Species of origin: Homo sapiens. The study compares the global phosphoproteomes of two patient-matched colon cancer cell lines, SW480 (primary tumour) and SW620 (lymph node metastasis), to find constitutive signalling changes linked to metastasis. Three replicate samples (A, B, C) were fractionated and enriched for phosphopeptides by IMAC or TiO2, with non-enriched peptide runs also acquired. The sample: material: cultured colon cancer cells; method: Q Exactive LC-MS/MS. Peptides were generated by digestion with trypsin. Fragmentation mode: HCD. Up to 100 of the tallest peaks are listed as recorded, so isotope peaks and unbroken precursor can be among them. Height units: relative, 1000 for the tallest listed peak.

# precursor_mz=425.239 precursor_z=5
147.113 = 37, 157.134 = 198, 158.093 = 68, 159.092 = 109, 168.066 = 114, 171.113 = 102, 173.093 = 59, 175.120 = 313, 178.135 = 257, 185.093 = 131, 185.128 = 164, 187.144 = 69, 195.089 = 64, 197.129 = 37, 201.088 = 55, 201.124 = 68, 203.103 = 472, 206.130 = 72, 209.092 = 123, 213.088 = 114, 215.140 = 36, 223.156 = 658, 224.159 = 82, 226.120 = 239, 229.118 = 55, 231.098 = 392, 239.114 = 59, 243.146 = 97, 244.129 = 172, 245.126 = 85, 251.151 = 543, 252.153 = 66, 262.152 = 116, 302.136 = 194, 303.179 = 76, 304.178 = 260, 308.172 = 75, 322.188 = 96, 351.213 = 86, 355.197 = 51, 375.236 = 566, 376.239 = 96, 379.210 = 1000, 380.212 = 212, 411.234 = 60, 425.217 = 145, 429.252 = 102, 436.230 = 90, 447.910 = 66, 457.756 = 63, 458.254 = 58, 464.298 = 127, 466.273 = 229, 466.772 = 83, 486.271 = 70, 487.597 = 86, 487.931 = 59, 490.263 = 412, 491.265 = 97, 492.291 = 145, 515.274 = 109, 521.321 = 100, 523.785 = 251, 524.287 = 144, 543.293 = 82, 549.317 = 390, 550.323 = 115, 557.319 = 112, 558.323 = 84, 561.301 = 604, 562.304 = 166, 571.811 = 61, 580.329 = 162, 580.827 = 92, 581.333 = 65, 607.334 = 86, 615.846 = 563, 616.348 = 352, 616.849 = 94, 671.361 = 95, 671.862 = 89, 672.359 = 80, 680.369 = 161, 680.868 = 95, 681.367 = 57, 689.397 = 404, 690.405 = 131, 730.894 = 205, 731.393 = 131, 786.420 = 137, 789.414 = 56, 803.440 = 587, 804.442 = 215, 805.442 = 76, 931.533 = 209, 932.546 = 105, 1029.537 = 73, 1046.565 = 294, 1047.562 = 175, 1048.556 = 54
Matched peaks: 175.120 y1, 262.152 y2, 375.236 y3, 490.263 y4, 561.301 y5, 689.397 y6, 803.440 y7, 931.533 y8, 466.273 y8(2+), 1046.565 y9, 523.785 y9(2+), 580.329 y10(2+), 615.846 y11(2+), 680.369 y12(2+), 730.894 y13(2+), 487.597 y13(3+), 251.151 b2, 322.188 b3, 379.210 b4, 492.291 b5, 549.317 b6, 158.093 y1-NH3, 245.126 y2-NH3, 543.293 y5-H2O, 786.420 y7-NH3, 457.756 y8-NH3(2+), 1029.537 y9-NH3, 515.274 y9-NH3(2+), 571.811 y10-NH3(2+), 607.334 y11-NH3(2+), 671.361 y12-H2O(2+), 304.178 b3-H2O, 223.156 a2, 351.213 a4, 464.298 a5, 521.321 a6, 157.134 internal LA-CO, 171.113 internal GL, 173.093 internal EA-CO, 185.128 internal LA, 187.144 internal LT-CO, 197.129 internal LT-H2O, 201.088 internal EA, 201.124 internal LS, 203.103 internal TE-CO, 213.088 internal TE-H2O, 215.140 internal LT, 229.118 internal ID, 231.098 internal TE, 243.146 internal KN, 244.129 internal DK, 302.136 internal TEA, 486.271 internal DKNK, 224.159 a2 isotope, 252.153 b2 isotope, 376.239 y3 isotope, 380.212 b4 isotope, 458.254 y8-NH3(2+) isotope, 466.772 y8(2+) isotope, 487.931 y13(3+) isotope, 491.265 y4 isotope, 524.287 y9(2+) isotope, 550.323 b6 isotope, 562.304 y5 isotope, 580.827 y10(2+) isotope, 581.333 y10(2+) 2nd isotope, 616.348 y11(2+) isotope, 616.849 y11(2+) 2nd isotope, 671.862 y12-H2O(2+) isotope, 672.359 y12-H2O(2+) 2nd isotope, 680.868 y12(2+) isotope, 681.367 y12(2+) 2nd isotope, 690.405 y6 isotope, 731.393 y13(2+) isotope, 804.442 y7 isotope, 805.442 y7 2nd isotope, 1047.562 y9 isotope
Suggested sequence: HLAGLGLTEAIDKNKADLSR
Match confidence: 99%
Also possible: nothing close
Formula: C91H156N28O30
Bond coverage: 18 of 19
Protein's organism: Homo sapiens
Order not fixed by the main ion series: H1-L2